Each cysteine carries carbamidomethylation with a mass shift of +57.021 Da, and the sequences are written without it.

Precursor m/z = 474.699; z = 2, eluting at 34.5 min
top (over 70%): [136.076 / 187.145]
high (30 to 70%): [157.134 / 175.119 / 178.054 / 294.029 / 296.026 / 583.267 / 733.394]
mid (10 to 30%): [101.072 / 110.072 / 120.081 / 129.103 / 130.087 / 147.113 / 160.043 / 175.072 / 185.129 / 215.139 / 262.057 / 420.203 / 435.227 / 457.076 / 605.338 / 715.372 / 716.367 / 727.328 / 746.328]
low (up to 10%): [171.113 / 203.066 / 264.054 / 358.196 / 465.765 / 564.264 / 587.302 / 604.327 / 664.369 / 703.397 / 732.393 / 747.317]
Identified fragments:
175.119,y1+ +R
420.203,y3+ +NM
583.267,y4+ +Y
746.328,y5+ +Y
203.066,b2+ +DS
175.072,a2+
136.076,Y immonium
Candidate sequences:
  DSYYNMR [90%]
Formula: C40H57N11O14S
Calculated monoisotopic mass: 947.3807 Da
Share of listed intensity explained: 28%
Backbone bonds with an ion: 4 of 6
Protein: Peptidase T (pepT, A0ABT6TVP8)
Residues: 319-325
Stretches of unproven order: D1-S2, N5-M6

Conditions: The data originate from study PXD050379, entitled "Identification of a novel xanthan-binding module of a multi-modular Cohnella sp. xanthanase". The biological material was derived from Cohnella sp. Recorded for this sample: strain: 56 VKM B-36720; genome: JAZDQE000000000; material: culture supernatant (secretome); extract: in-gel tryptic digest. The protein sample was treated with trypsin for digestion. How were the spectra acquired? On Q Exactive HF, using HCD.